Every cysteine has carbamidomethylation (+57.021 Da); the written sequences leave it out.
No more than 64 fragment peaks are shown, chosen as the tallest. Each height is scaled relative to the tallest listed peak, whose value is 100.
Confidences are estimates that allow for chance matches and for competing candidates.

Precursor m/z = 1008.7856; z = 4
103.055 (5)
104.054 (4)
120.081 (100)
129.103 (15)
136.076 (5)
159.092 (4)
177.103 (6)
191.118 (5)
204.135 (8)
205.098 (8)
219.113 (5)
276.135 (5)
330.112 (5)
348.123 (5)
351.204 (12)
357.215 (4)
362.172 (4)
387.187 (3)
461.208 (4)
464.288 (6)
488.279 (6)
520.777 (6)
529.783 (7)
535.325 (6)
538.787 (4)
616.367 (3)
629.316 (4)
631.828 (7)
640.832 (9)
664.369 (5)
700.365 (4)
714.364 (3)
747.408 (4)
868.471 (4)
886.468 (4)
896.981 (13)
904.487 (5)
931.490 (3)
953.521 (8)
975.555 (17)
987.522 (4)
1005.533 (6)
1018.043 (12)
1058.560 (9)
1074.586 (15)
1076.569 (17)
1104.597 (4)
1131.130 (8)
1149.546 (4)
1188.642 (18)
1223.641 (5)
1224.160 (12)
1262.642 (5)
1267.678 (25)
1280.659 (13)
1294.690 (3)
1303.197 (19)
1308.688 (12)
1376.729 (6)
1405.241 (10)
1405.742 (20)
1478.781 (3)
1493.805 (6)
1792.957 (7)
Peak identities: imm. M = 104.054; imm. F = 120.081; y1-H2O+ = 129.103; int. FG-CO = 177.103; int. AF-CO = 191.118; y2+ = 204.135; int. FG = 205.098; int. AF = 219.113; int. AFG = 276.135; b3-H2O+ = 330.112; b3+ = 348.123; y3+ = 351.204; int. SADL = 387.187; b4+ = 461.208; y4+ = 464.288; y9++ = 488.279; b10-H2O++ = 529.783; y5+ = 535.325; b10++ = 538.787; b12-H2O++ = 631.828; b12++ = 640.832; y6+ = 664.369; b13++ = 714.364; y14++ = 747.408; y16++ = 868.471; b8-H2O+ = 886.468; y17++ = 896.981; b8+ = 904.487; y18++ = 953.521; y9+ = 975.555; b9-H2O+ = 987.522; b9+ = 1005.533; y19++ = 1018.043; b10-H2O+ = 1058.560; y20++ = 1074.586; b10+ = 1076.569; y10+ = 1104.597; y21++ = 1131.130; y22++ = 1188.642; b11+ = 1223.641; y23++ = 1224.160; b12-H2O+ = 1262.642; y24++ = 1267.678; b12+ = 1280.659; y25-NH3++ = 1294.690; y25++ = 1303.197; y12+ = 1308.688; y26++ = 1376.729; y27++ = 1405.241; y27++ iso1 = 1405.742; y28++ = 1478.781; y14+ = 1493.805; y17+ = 1792.957
Possible identities:
  ESMLKTTLTAFGFASADLIEIGLEGKGFEPTLEALFGK | 99%
PTMs: none; Monoisotopic mass: 4031.0853 Da; From protein: Apolipoprotein B-100 (APOB, P04114); Species: Homo sapiens; Observed mass: 4031.113 Da; Residues the ladder does not order: E1-M3, K5-L8, L23-E24, G25-K26, G27-F28, P30-L32, G37-K38

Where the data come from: organism=Homo sapiens. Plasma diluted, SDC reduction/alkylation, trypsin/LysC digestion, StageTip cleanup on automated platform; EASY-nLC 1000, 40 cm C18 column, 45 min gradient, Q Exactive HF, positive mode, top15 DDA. Proteins were digested with trypsin. The peptide ions were fragmented by HCD.